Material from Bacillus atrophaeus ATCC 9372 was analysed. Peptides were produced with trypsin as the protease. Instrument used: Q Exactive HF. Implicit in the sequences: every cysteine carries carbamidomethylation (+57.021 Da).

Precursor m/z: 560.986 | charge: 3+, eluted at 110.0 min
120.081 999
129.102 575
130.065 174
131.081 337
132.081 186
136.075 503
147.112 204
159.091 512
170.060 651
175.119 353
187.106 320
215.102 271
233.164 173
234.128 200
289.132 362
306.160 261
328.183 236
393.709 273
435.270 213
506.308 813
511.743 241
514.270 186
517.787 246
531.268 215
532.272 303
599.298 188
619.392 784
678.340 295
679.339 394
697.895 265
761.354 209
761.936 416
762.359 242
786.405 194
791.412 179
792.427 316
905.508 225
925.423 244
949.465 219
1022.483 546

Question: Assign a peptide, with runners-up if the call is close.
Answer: SAKDRLDYLLAFIR, confident, 99%

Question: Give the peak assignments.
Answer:
| m/z | ion |
|---|---|
| 120.081 | imm. F |
| 506.308 | y4 |
| 619.392 | y5 |
| 136.075 | imm. Y |
| 761.936 | y12++ |
| 175.119 | y1 |
| 131.081 | a2 |
| 393.709 | b7++ |
| 697.895 | y11++ |
| 949.465 | b8 |
| 435.270 | y3 |
| 786.405 | b7 |

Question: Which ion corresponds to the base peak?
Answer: That peak, m/z 120.081, is imm. F: the immonium ion of phenylalanine.

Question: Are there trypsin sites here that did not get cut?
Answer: Cleavage was missed after K3 and R5, for a total of 2.

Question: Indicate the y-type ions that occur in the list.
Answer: y1, y3, y4, y5, y11 and y12.

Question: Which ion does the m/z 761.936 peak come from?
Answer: m/z 761.936 is labelled y12++, which refers to the last 12 residues (KDRLDYLLAFIR), charge 2+.